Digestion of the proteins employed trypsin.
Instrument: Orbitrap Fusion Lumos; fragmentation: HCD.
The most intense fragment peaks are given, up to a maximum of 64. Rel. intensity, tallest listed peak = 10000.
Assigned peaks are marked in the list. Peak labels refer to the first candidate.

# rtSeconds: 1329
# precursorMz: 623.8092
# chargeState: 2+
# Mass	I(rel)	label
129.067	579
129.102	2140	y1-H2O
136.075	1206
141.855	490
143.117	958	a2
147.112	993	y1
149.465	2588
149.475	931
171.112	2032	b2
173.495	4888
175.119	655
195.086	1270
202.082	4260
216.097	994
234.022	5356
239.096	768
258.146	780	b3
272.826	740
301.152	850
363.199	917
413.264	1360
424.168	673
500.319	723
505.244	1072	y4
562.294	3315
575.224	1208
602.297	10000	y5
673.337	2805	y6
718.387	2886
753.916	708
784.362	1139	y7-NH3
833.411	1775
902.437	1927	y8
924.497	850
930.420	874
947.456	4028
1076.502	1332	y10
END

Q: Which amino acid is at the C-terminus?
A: K (lysine).

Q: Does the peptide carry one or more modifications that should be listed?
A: Yes, this peptide has carbamidomethylation on C11.

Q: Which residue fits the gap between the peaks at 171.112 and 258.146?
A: Gap of 87.034 observed, consistent with residue mass 87.032 for serine (S).

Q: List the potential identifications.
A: {"VASSTQAPPTC(+57.02)K": "secure, 99%"}
Looks chimeric with: SNVNDGVAQSTR [z=2] - y1 175.12, b2 202.08, b3 301.15, y3 363.20, y5 562.29, y7 718.39, y8 833.41, y9 947.46